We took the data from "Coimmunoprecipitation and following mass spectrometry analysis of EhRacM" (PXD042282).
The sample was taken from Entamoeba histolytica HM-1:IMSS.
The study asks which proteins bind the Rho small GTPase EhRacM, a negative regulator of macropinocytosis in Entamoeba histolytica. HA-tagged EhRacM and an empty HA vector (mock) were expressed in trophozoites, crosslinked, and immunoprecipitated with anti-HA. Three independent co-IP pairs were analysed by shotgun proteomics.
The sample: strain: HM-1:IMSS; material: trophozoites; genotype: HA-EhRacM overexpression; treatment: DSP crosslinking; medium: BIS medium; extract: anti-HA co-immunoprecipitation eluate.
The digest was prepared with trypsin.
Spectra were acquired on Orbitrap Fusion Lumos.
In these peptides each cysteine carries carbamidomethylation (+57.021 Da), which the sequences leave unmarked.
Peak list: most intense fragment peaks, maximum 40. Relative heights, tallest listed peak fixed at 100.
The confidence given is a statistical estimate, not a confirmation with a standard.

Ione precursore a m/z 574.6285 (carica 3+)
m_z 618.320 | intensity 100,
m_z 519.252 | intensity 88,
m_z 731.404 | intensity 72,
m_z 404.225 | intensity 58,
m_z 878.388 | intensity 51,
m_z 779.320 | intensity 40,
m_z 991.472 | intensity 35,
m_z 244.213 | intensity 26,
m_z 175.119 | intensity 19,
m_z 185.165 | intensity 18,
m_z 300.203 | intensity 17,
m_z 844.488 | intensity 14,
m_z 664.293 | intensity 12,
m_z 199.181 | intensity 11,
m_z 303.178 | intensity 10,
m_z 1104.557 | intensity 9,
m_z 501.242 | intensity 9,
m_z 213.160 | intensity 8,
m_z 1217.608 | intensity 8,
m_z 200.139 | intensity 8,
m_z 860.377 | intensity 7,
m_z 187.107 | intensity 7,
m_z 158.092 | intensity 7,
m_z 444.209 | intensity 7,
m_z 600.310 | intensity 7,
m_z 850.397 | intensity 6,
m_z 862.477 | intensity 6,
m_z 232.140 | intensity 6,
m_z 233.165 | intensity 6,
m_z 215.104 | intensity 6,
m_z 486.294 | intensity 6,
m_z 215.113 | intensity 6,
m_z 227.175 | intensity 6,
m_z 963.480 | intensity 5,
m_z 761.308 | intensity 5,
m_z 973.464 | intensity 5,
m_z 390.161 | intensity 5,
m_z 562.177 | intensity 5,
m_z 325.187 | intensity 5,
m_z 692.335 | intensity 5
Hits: {"AKEDGYDVLLVDTAGR": 0.99}
Modifications: none; Precursor mass error: +0.3 ppm; Cleavages seen: 12 of 15; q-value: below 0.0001; Protein: Signal recognition particle receptor alpha subunit, putative (EHI_200840, C4M3Y9); Location: 360-375; Species: Entamoeba histolytica; Residues the ladder does not order: A1-K2, E3-D4, G5-Y6
What each peak is:
  618.320 y6+
  519.252 y5+
  731.404 y7+
  404.225 y4+
  878.388 b8+
  779.320 b7+
  991.472 b9+
  175.119 y1+
  185.165 internal VL-CO
  844.488 y8+
  664.293 b6+
  199.181 internal LL-CO
  303.178 y3+
  1104.557 b10+
  501.242 y5-H2O+
  213.160 internal VL
  200.139 b2+
  860.377 b8-H2O+
  187.107 internal DV-CO
  158.092 y1-NH3+
  444.209 b4+
  600.310 y6-H2O+
  850.397 a8+
  232.140 y2+
  215.104 internal DV
  215.113 y2-NH3+
  227.175 internal LL
  963.480 a9+
  761.308 b7-H2O+
  973.464 b9-H2O+
  390.161 b7++